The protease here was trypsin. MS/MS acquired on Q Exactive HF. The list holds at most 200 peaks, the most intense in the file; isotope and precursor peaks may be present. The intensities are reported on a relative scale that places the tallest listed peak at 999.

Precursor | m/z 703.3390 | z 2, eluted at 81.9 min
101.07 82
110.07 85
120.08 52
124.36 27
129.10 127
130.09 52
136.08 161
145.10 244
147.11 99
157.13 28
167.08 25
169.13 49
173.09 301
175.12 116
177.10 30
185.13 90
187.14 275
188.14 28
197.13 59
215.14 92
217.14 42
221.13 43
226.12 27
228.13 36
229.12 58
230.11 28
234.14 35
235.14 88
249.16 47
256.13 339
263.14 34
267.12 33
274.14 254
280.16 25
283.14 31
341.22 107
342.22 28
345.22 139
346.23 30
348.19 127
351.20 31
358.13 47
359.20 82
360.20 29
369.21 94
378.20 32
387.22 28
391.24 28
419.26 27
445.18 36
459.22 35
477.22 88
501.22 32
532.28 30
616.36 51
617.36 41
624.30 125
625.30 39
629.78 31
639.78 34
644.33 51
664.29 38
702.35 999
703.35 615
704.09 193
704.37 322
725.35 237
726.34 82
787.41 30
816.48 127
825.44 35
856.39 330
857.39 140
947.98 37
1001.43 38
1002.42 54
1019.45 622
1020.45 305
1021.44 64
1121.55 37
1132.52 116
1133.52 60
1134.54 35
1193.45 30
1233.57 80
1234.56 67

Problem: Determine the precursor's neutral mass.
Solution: 1404.663 Da, which is the difference m/z − 1.00728 multiplied by 2.

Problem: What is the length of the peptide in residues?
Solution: Length: 12 residues.

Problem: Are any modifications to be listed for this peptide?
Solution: No modification to report.

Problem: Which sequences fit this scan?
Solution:
- TATIYMTFENSK	near certain

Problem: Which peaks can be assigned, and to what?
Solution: immonium F at 120.08, y1-18 at 129.10, y1-17 at 130.09, immonium Y at 136.08, a2 at 145.10, y1 at 147.11, b2 at 173.09, TI-28 internal at 187.14, TI-18 internal at 197.13, TI internal at 215.14, y2 at 234.14, b3-18 at 256.13, b3 at 274.14, y3 at 348.19, b4-18 at 369.21, TIY internal at 378.20, b4 at 387.22, y4-18 at 459.22, y4 at 477.22, y8-18^2 at 501.22, b5-18 at 532.28, y5 at 624.30, y5+i at 625.30, y6 at 725.35, y7 at 856.39, y7+i at 857.39, y8-18 at 1001.43, y8-17 at 1002.42, y8 at 1019.45, y8+i at 1020.45, y9 at 1132.52, y9+i at 1133.52, y9+2i at 1134.54, y10 at 1233.57, y10+i at 1234.56

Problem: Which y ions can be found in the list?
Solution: y1, y2, y3, y4, y5, y6, y7, y8, y9 and y10.

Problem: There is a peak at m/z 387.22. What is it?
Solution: Assignment for m/z 387.22: b4, i.e. the first 4 residues (TATI), charge 1+.

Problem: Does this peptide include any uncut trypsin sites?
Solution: Missed cleavages: none.